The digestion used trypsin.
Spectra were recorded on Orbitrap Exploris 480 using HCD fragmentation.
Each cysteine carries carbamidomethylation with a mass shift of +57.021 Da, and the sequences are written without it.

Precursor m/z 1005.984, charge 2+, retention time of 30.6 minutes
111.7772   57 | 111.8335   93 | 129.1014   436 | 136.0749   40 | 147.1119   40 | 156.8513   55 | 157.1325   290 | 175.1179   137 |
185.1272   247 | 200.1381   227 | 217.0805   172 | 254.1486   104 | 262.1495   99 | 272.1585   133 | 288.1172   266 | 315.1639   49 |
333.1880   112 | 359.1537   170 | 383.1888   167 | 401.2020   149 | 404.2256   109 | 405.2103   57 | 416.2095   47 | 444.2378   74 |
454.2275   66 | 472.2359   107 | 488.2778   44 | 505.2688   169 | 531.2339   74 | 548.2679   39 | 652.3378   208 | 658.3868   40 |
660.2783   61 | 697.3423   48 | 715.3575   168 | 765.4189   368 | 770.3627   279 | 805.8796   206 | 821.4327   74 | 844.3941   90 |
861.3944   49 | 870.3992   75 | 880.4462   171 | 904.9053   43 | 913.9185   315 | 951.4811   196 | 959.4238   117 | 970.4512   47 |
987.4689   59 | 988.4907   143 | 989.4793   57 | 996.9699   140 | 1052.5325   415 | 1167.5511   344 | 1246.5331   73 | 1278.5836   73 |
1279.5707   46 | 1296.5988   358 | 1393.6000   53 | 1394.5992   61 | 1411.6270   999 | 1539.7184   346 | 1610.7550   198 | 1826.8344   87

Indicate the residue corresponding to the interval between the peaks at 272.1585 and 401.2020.
A gap of 129.0435 fits glutamate (E), residue mass 129.0426.

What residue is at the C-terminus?
Arginine, R.

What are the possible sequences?
  AISEAKDEDTADIFTAASR, 99%

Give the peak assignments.
a2+ at 157.1325 | y1+ at 175.1179 | b2+ at 185.1272 | int(AK) at 200.1381 | int(SE) at 217.0805 | b3-H2O+ at 254.1486 | y2+ at 262.1495 | b3+ at 272.1585 | int(SEA) at 288.1172 | int(AKD) at 315.1639 | y3+ at 333.1880 | b4-H2O+ at 383.1888 | b4+ at 401.2020 | y4+ at 404.2256 | int(SEAK) at 416.2095 | b5-H2O+ at 454.2275 | b5+ at 472.2359 | y5+ at 505.2688 | y6+ at 652.3378 | b7-H2O+ at 697.3423 | b7+ at 715.3575 | y7+ at 765.4189 | y14++ at 770.3627 | y15++ at 805.8796 | b8+ at 844.3941 | y16-H2O++ at 861.3944 | y16++ at 870.3992 | y8+ at 880.4462 | y17-H2O++ at 904.9053 | y17++ at 913.9185 | y9+ at 951.4811 | b9+ at 959.4238 | y18++ at 970.4512 | prec-H2O++ at 996.9699 | y10+ at 1052.5325 | y11+ at 1167.5511 | b12+ at 1246.5331 | y12-H2O+ at 1278.5836 | y12-NH3+ at 1279.5707 | y12+ at 1296.5988 | y13-H2O+ at 1393.6000 | y13-NH3+ at 1394.5992 | y13+ at 1411.6270 | y14+ at 1539.7184 | y15+ at 1610.7550 | y17+ at 1826.8344

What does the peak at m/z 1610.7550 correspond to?
For m/z 1610.7550, the assignment is y15+: the last 15 residues (AKDEDTADIFTAASR), charge 1+.

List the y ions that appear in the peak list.
y1, y2, y3, y4, y5, y6, y7, y8, y9, y10, y11, y12, y13, y14, y15, y16, y17 and y18.

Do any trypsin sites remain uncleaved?
The sequence shows 1: after K6.

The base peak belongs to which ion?
m/z 1411.6270 is due to y13+, that is, the last 13 residues (DEDTADIFTAASR), charge 1+.